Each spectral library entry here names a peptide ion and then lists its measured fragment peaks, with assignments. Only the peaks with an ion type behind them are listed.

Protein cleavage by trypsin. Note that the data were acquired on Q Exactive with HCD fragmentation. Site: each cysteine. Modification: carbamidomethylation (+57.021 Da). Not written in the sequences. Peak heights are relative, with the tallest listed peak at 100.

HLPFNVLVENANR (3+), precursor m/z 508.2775
"110.071","28" immonium H;"112.087","4" immonium R-NH3;"120.081","36" immonium F;"158.092","10" y_1-NH3;"175.119","27" y_1;"185.165","29" VL-CO internal;"186.087","6" NA internal;"201.123","12" VE-CO internal
"213.160","13" VL internal;"217.133","5" PF-CO internal;"223.155","21" a_2;"229.118","10" VE internal;"245.128","9" PF internal;"251.150","48" b_2;"272.135","10" y_2-NH3;"289.162","6" y_2
"305.161","15" b_5++;"343.161","3" VEN internal;"348.204","4" b_3;"354.694","8" b_6++;"359.171","35" PFN internal;"360.199","11" y_3;"457.216","7" y_4-NH3;"458.240","17" PFNV internal
"474.242","44" y_4;"495.271","17" b_4;"571.325","5" PFNVL internal;"581.320","3" a_5;"585.274","10" y_5-H2O;"586.256","6" y_5-NH3;"603.284","72" y_5;"609.314","68" b_5
"680.388","10" a_6;"685.327","6" y_6-NH3;"702.352","100" y_6;"708.382","53" b_6;"815.436","26" y_7;"821.466","13" b_7
Reliability: 0.99